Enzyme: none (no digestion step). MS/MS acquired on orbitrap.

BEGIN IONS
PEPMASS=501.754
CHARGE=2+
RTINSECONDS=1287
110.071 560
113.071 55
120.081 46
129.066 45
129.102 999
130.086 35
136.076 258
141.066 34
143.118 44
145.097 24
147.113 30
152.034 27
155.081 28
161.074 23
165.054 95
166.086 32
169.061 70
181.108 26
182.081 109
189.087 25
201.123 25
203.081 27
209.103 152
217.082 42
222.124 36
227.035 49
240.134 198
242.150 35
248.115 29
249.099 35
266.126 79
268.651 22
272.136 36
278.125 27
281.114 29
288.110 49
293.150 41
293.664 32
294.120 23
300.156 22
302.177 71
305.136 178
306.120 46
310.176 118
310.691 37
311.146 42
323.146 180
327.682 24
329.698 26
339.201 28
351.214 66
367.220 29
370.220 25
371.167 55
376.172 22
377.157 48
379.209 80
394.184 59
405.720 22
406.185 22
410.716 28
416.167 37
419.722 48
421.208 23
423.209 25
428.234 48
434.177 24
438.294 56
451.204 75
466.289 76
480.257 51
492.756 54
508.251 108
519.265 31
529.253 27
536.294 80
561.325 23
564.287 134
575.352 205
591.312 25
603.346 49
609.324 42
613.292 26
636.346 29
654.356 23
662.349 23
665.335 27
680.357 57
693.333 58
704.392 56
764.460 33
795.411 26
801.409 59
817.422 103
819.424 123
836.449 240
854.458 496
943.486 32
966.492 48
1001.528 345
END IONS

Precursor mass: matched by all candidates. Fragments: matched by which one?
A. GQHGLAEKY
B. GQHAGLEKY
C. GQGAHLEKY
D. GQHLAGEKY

B.

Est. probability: 99%
Peak identities:
110.071  imm H
136.076  imm Y
323.146  b3
305.136  b3-H2O
564.287  b6
310.176  y2
182.081  y1
817.422  y7
379.209  internal HAGL
536.294  a6
266.126  internal HAG
451.204  b5
169.061  b2-NH3
394.184  b4
693.333  b7
680.357  y6
377.157  b4-NH3
306.120  b3-NH3
609.324  y5
293.150  y2-NH3
242.150  internal AGL
665.335  a7
591.312  y5-H2O
423.209  a5
434.177  b5-NH3
662.349  y6-H2O
421.208  y3-H2O
300.156  internal GLE
376.172  b4-H2O